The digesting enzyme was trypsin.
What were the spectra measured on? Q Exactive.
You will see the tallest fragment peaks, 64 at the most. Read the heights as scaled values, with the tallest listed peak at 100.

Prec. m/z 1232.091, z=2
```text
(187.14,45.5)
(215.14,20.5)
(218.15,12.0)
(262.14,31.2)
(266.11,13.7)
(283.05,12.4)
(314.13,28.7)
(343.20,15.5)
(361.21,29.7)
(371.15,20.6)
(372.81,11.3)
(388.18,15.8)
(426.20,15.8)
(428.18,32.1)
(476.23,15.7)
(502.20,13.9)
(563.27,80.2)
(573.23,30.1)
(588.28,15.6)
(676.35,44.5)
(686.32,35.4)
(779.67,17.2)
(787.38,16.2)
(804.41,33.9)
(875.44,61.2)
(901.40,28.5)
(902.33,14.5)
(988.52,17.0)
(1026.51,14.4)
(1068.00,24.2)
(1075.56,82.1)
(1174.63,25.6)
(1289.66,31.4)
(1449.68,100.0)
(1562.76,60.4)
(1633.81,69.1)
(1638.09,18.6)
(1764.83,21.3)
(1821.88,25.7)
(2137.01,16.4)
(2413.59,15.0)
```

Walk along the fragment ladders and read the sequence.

Precursor record: m/z 1232.091 | charge 2+ | neutral mass 2462.167 Da.

With water plus a proton (19.018) as the starting point, the y ladder from the C-terminus reads:
y2 262.14: +243.12 = maybe D + K, or R + S; order not shown
y3 361.21: +99.07 = V
y4 476.23: +115.02 = D
y5 563.27: +87.04 = S
y6 676.35: +113.08 = L/I
y7 804.41: +128.06 = Q
y8 875.44: +71.03 = A
y9 988.52: +113.08 = L/I
y10 1075.56: +87.04 = S
y11 1174.63: +99.07 = V
y12 1289.66: +115.03 = D
y13 1449.68: +160.02 = C(+57.02)
y14 1562.76: +113.08 = L/I
y15 1633.81: +71.05 = A
y16 1764.83: +131.02 = M
MH+ minus the last y ion: 698.34 = residues not identified by this step

The b ladder begins at 1.007 (a proton) and is read from the N-terminus:
b2 215.14: +214.13 = maybe L/I + T; order not shown
b? 901.40: +686.26 = residues not identified by this step

Between the cleavages of b 215.14 and y 1764.83, by the precursor mass: 484.21 = residues not identified by this step

Reading, N- to C-terminus: [gap 214.13][gap 484.21]MALC(cam)DVSLAQLSDV[gap 243.12] (unresolved stretches are given as masses). L is written for L/I.

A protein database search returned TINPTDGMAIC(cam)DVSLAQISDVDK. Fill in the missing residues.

The gap of 214.13 is TI, calculated 214.132.
The gap of 484.21 is NPTDG, calculated 484.192.
The gap of 243.12 is DK, calculated 243.122.
Whole peptide: calculated 2462.167 Da, measured 2462.167.

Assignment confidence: almost certain, 99%
Identified fragments:
m/z 187.14: a2
m/z 215.14: b2
m/z 262.14: y2
m/z 314.13: int PTD
m/z 343.20: y3-18
m/z 361.21: y3
m/z 371.15: int PTDG
m/z 428.18: int NPTD
m/z 476.23: y4
m/z 502.20: int PTDGM
m/z 563.27: y5
m/z 573.23: int PTDGMA
m/z 676.35: y6
m/z 787.38: y7-17
m/z 804.41: y7
m/z 875.44: y8
m/z 901.40: b9
m/z 988.52: y9
m/z 1068.00: y20^2
m/z 1075.56: y10
m/z 1174.63: y11
m/z 1289.66: y12
m/z 1449.68: y13
m/z 1562.76: y14
m/z 1633.81: y15
m/z 1764.83: y16
m/z 1821.88: y17